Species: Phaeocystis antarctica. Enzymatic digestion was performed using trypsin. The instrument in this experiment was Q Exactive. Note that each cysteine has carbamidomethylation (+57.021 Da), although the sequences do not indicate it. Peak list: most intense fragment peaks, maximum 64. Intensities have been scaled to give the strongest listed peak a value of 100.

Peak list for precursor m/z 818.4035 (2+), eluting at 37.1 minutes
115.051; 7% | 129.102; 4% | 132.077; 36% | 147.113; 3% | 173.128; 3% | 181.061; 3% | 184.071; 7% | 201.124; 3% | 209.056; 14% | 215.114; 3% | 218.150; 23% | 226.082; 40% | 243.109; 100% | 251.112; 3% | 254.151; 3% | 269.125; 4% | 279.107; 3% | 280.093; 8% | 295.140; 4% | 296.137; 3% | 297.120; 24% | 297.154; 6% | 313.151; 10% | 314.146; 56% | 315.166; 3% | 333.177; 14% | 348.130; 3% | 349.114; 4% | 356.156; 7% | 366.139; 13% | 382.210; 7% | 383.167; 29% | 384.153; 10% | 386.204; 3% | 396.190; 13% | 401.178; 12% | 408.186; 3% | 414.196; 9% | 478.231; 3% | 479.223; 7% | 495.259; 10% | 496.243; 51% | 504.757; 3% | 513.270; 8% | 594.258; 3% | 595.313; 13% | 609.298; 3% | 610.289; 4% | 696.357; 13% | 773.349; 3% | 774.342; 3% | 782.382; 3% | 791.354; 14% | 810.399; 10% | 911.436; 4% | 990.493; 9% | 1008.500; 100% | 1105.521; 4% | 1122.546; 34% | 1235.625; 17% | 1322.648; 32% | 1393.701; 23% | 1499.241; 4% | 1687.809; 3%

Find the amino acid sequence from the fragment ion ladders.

At charge 2+, a precursor m/z of 818.4035 gives a neutral mass of 1634.792 Da.

y ions read from the C-terminal end; the starting point is water plus a proton (19.018):
y1 147.113: +128.095 = K
y2 218.150: +71.037 = A
y3 333.177: +115.027 = D
y4 496.243: +163.066 = Y
y5 595.313: +99.070 = V
y6 696.357: +101.044 = T
y7 810.399: +114.042 = N
y9 1008.500: +198.101 = a gap that may be P + T (this step gives no order)
y10 1122.546: +114.046 = N
y11 1235.625: +113.079 = L/I
y12 1322.648: +87.023 = S
y13 1393.701: +71.053 = A
Between the last y ion and the whole peptide (MH+): 242.10 = a gap that may be N + Q (this step gives no order)

From the N-terminus, the b series, with one proton (1.007) as its origin:
b2 243.109: +242.102 = a gap that may be N + Q (this step gives no order)
b3 314.146: +71.037 = A
b4 401.178: +87.032 = S

From these steps alone: (242.102 Da)ASLN(198.101 Da)NTVYDAK. L stands for leucine or isoleucine, which have the same mass.

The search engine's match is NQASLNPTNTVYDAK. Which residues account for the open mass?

The gap of 242.102 is NQ, calculated 242.102.
The gap of 198.101 is PT, calculated 198.100.
Total: 1634.790 Da calculated, 1634.792 Da from the precursor.

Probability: 0.99
Assignments: 129.102 [y1-H2O] | 147.113 [y1] | 201.124 [y2-NH3] | 215.114 [a2] | 218.150 [y2] | 226.082 [b2-NH3] | 243.109 [b2] | 295.140 [internal NPT-H2O] | 296.137 [b3-H2O] | 297.120 [b3-NH3] | 313.151 [internal NPT] | 314.146 [b3] | 315.166 [y3-H2O] | 333.177 [y3] | 383.167 [b4-H2O] | 384.153 [b4-NH3] | 386.204 [internal ASLN] | 401.178 [b4] | 414.196 [internal PTNT] | 478.231 [y4-H2O] | 496.243 [y4] | 504.757 [y9 2+] | 513.270 [internal PTNTV] | 595.313 [y5] | 610.289 [b6-H2O] | 696.357 [y6] | 810.399 [y7] | 990.493 [y9-H2O] | 1008.500 [y9] | 1105.521 [y10-NH3] | 1122.546 [y10] | 1235.625 [y11] | 1322.648 [y12] | 1393.701 [y13]